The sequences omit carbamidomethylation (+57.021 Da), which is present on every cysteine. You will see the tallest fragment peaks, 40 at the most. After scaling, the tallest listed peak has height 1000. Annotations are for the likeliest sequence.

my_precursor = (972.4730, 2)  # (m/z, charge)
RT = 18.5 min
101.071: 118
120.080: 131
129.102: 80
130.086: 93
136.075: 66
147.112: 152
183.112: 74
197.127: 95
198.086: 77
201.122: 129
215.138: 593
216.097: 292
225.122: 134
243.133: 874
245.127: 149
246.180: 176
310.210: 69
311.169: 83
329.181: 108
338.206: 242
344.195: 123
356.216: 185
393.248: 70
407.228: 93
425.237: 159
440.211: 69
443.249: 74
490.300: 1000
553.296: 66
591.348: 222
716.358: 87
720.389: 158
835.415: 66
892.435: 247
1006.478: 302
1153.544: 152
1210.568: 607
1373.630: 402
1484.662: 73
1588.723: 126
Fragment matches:
147.112 y_1 +K
246.180 y_2 +V
393.248 y_3 +F
490.300 y_4 +P
591.348 y_5 +T
720.389 y_6 +E
835.415 y_7 +D
892.435 y_8 +G
1006.478 y_9 +N
1153.544 y_10 +F
1210.568 y_11 +G
1373.630 y_12 +Y
1588.723 y_14 +SQ
243.133 b_2 +EL
356.216 b_3 +L
443.249 b_4 +S
129.102 y_1-H2O
130.086 y_1-NH3
1484.662 y_13-NH3
225.122 b_2-H2O
338.206 b_3-H2O
425.237 b_4-H2O
553.296 b_5-H2O
716.358 b_6-H2O
215.138 a_2
183.112 internal LS-H2O
198.086 internal SQ-H2O
201.122 internal LS
216.097 internal SQ
245.127 internal PF
311.169 internal LSQ-H2O
329.181 internal LSQ
344.195 internal PFV
101.071 Q immonium
120.080 F immonium
136.075 Y immonium
ID: ELLSQYGFNGDETPFVK
P(correct): 99%
Calculated monoisotopic mass: 1942.9313 Da
Precursor error: +0.1 ppm
Share of listed intensity explained: 96%
Bond coverage: 15 of 16
Protein's organism: Dictyostelium discoideum
Observed mass: 1942.931 Da

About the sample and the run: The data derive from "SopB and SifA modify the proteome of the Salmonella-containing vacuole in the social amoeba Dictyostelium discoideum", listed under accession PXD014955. The study covers Dictyostelium discoideum and Salmonella enterica subsp. enterica serovar Typhimurium str. 14028S. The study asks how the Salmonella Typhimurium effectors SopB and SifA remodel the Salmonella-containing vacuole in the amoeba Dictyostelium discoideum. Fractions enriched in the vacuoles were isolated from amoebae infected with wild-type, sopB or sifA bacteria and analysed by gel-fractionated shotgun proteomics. Sample details: fraction: gel slice 6. The digestion used trypsin. Instrument used: Q Exactive. Fragmentation used: HCD.